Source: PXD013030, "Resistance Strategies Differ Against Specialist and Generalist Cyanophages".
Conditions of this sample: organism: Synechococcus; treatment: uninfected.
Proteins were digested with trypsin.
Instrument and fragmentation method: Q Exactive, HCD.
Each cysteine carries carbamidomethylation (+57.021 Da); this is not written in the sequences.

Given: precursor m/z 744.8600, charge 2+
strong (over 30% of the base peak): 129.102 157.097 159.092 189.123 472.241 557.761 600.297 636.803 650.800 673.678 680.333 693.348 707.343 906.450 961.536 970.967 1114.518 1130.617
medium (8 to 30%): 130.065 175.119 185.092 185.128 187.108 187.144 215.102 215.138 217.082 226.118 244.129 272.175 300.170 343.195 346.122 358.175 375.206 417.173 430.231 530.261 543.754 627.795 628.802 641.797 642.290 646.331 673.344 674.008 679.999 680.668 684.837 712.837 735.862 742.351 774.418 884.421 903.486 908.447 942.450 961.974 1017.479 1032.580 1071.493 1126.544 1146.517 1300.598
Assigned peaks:
b11 2+	650.800
b12 2+	707.343
imm(W)	159.092
b10 2+	557.761
b10	1114.518
b6	600.297
b4	472.241
y2	189.123
b11	1300.598
b8	884.421
y11-H2O 2+	628.802
y8-H2O	942.450
int(TEWL)	530.261
b2	215.102
b11-H2O 2+	641.797
int(TEW)	417.173
y9	1017.479
y10	1146.517
precursor-H2O 2+	735.862
b3	343.195
a2	187.108
b11-NH3 2+	642.290
y3	375.206
y6	742.351
First choice: VDKEGAFHTEWLG, very high, 99%
Chemical formula: C68H97N17O21
Monoisotopic mass: 1487.7045 Da
Matched intensity: 39%
Stretches of unproven order: V1-D2, G5-A6, T9-E10